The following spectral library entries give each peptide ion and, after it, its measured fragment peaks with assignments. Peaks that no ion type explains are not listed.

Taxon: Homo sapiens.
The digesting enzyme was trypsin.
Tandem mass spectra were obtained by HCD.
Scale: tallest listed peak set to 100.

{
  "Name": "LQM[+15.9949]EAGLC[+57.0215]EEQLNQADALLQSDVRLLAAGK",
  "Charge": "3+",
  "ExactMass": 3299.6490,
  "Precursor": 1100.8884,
  "msms": [[225.1221, 18, "b2-17"], [242.1499, 90, "b2"], [249.0890, 21, "internal-M[+15.9949]E-28"], [277.0838, 23, "internal-M[+15.9949]E"], [346.2086, 12, "y4"], [348.1225, 21, "internal-M[+15.9949]EA"], [389.1832, 47, "b3"], [518.2289, 48, "b4"], [547.1846, 12, "internal-C[+57.0215]EEQ"], [579.3388, 18, "y11^2"], [589.2642, 37, "b5"], [635.8776, 22, "y12^2"], [646.2848, 19, "b6"], [727.9395, 27, "y14^2"], [759.3710, 35, "b7"], [827.5424, 23, "y8"], [942.0153, 20, "y18^2"], [942.5142, 42, "y18^2 isotope"], [998.5640, 22, "y19^2"], [999.0578, 31, "y19^2 isotope"], [1029.6001, 33, "y10"], [1062.5887, 21, "y20^2"], [1095.2245, 22, "p-17^3"], [1127.1106, 29, "y21^2"], [1157.6643, 37, "y11"], [1191.6422, 30, "y22^2"], [1270.7273, 43, "y12"], [1271.6445, 68, "y23^2"], [1328.1946, 39, "y24^2"], [1356.7029, 100, "y25^2"], [1392.2246, 65, "y26^2"], [1454.8751, 17, "y14"], [1455.8718, 19, "y14 isotope"], [1456.7375, 26, "y27^2"], [1530.2659, 44, "y28^2"], [1569.8881, 32, "y15"], [1640.9282, 22, "y16"], [1883.0431, 20, "y18"]]
}
Reliability: very strong, 99%

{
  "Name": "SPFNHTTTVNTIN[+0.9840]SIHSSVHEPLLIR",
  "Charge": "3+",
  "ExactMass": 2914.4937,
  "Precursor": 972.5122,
  "msms": [[110.0726, 1, "immonium H"], [175.1200, 5, "y1"], [446.2059, 2, "b4"], [555.2733, 1, "a5"], [583.2654, 6, "b5"], [592.2827, 2, "b11-17^2"], [600.7918, 2, "b11^2"], [611.4266, 13, "y5"], [635.3588, 1, "y11-18^2"], [644.3667, 9, "y11^2"], [684.3162, 5, "b6"], [700.9082, 5, "y12^2"], [740.4711, 5, "y6"], [744.4257, 35, "y13^2"], [767.3561, 1, "b7-18"], [793.4363, 2, "y14-17^2"], [801.9402, 20, "y14^2"], [862.1267, 5, "y23^3"], [877.5387, 10, "y7"], [883.4432, 6, "b16^2"], [886.4052, 2, "b8"], [909.0143, 4, "y16^2"], [911.1533, 8, "y24^3"], [911.4872, 15, "y24^3 isotope"], [926.9523, 2, "b17^2"], [957.5099, 2, "y17-17^2"], [966.0397, 5, "y17^2"], [966.5212, 48, "p-18^3"], [966.8451, 100, "p-17^3"], [985.4882, 2, "b9"], [1011.0095, 2, "b19-18^2"], [1015.5593, 4, "y18^2"], [1020.0006, 2, "b19^2"], [1063.6298, 5, "y9"], [1066.0957, 4, "y19^2"], [1099.5297, 2, "b10"], [1108.1055, 1, "y20-17^2"], [1116.6102, 8, "y20^2"], [1150.6644, 9, "y10"], [1153.0513, 2, "b21^2"], [1167.1239, 9, "y21^2"], [1235.6683, 6, "y22^2"], [1313.6604, 4, "b12"], [1314.6625, 5, "b24^2"], [1428.6886, 8, "b13"], [1602.8837, 4, "y14"]]
}
Reliability: very strong, 99%